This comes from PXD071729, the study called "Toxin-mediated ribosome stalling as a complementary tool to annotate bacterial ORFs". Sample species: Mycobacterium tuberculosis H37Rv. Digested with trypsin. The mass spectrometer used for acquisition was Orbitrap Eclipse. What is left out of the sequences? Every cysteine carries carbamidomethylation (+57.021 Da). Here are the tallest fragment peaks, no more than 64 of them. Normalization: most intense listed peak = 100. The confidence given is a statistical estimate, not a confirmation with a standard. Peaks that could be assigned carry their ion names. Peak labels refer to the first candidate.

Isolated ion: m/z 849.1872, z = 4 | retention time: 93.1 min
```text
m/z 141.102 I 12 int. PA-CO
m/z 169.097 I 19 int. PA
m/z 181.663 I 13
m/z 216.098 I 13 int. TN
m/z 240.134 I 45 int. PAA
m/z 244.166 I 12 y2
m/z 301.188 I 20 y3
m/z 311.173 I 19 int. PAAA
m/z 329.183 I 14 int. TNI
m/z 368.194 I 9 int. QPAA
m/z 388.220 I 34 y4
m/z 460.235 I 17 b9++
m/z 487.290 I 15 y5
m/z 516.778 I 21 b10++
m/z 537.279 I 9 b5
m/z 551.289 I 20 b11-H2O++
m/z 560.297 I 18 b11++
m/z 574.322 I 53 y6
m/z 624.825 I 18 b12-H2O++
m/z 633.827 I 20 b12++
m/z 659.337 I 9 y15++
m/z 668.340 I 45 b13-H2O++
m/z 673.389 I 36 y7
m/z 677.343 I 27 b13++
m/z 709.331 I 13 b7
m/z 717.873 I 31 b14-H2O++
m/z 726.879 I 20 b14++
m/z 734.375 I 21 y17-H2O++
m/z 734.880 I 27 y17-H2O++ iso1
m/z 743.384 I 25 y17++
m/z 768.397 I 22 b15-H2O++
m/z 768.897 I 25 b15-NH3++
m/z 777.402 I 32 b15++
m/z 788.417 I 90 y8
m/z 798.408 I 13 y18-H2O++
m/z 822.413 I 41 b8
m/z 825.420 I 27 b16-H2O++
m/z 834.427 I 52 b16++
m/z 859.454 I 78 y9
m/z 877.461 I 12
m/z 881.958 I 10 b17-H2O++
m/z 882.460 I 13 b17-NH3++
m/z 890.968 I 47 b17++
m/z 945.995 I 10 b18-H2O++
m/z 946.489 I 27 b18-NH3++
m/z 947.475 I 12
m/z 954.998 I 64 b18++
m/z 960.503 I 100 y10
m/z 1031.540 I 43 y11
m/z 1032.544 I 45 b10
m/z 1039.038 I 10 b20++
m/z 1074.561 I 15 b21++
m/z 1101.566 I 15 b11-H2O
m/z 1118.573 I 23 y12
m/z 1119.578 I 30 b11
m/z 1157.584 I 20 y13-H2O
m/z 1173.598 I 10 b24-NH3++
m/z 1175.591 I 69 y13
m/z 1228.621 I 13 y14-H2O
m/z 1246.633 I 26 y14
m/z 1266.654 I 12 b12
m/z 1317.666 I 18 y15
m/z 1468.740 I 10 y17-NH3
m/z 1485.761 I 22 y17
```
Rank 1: KAAEHGDLPLSFSVTNIQPAAAGSATADVSVSGPK (0.99)
Molecular formula: C147H237N41O51
Error: -0.4 ppm
Intensity explained: 98%
Bonds covered: 27 of 34
Species: Mycobacterium tuberculosis